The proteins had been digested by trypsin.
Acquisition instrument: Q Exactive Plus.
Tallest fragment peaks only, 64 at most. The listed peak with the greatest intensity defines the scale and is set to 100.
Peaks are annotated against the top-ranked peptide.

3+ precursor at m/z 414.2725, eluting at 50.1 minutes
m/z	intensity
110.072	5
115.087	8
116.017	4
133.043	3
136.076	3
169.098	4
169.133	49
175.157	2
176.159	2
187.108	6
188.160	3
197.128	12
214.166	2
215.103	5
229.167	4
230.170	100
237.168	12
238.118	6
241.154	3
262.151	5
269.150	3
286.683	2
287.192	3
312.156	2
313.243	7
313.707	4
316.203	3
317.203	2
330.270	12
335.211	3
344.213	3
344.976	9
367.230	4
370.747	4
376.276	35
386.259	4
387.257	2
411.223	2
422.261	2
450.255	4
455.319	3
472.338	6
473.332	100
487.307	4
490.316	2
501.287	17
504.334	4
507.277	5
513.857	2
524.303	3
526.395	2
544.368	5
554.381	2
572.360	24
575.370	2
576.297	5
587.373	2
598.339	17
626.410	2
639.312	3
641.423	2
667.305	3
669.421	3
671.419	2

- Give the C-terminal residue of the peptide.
  Lysine (K)

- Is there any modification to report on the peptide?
  Yes. Modification entry: a TMT 6/10/11-plex tag on K3 and a TMT 6/10/11-plex tag on K7.

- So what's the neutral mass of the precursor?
  The calculation (m/z − 1.00728) × 3 returns 1239.796 Da.

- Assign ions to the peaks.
  a(2)+	187.108
b(2)+	215.103
tag ion	230.170
y(2)++	237.168
b(3)++	286.683
b(4)++	335.211
y(1)+	376.276
y(2)-H2O+	455.319
y(2)+	473.332
y(5)++	513.857
a(3)+	544.368
b(3)+	572.360

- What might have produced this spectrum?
  VDK[TMT6plex]PVPK[TMT6plex]
Match confidence: highly likely